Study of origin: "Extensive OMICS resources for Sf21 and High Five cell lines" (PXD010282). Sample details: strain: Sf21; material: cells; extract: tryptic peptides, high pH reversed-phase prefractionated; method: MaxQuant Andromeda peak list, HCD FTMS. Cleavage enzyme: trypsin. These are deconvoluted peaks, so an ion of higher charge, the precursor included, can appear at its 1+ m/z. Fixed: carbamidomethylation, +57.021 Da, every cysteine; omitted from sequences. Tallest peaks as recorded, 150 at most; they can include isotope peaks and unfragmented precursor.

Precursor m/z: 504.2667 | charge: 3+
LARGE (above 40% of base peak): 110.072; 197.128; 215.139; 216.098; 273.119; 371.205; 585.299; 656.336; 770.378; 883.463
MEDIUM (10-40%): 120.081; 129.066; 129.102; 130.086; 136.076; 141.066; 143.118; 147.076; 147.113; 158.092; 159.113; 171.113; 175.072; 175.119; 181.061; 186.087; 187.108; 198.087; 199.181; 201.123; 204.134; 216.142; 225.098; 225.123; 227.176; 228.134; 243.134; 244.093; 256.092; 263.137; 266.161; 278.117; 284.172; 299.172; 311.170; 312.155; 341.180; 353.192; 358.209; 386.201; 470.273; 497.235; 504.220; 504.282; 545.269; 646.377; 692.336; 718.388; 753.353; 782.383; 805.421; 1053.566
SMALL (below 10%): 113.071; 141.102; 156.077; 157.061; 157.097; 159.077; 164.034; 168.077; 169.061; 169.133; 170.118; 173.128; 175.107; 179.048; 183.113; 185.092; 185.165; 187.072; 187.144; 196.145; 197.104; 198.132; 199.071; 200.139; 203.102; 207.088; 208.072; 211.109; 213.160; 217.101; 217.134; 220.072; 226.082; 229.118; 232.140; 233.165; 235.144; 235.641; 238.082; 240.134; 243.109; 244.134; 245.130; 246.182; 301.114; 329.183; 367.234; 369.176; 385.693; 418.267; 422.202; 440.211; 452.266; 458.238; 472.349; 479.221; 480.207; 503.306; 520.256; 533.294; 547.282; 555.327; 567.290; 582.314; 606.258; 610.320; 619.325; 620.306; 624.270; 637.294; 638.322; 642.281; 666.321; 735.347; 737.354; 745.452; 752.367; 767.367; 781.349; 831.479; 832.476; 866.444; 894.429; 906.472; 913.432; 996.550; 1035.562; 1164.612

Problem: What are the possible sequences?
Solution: ELSQGLINADVSHK (0.99)

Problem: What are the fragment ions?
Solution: 110.072 (imm. H) | 129.102 (y1-H2O) | 130.086 (y1-NH3) | 147.113 (y1) | 215.139 (a2) | 216.142 (a2 M+1) | 225.123 (b2-H2O) | 235.641 (y4++) | 243.134 (b2) | 266.161 (y2-H2O) | 273.119 (int. SQG) | 284.172 (y2) | 299.172 (int. QGL) | 301.114 (int. NAD) | 311.170 (int. LSQ-H2O) | 312.155 (b3-H2O) | 329.183 (int. LSQ) | 353.192 (y3-H2O) | 371.205 (y3) | 385.693 (y7++) | 386.201 (int. LSQG) | 440.211 (b4-H2O) | 452.266 (y4-H2O) | 470.273 (y4) | 497.235 (b5-H2O) | 567.290 (y5-H2O) | 582.314 (y11-H2O++) | 585.299 (y5) | 610.320 (b6-H2O) | 638.322 (y6-H2O) | 656.336 (y6) | 752.367 (y7-H2O) | 753.353 (y7-NH3) | 770.378 (y7) | 866.444 (y8-NH3) | 883.463 (y8) | 996.550 (y9) | 1035.562 (y10-H2O) | 1053.566 (y10)

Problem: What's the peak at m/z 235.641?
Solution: At m/z 235.641 the ion is y4++, which denotes the last 4 residues (VSHK), charge 2+.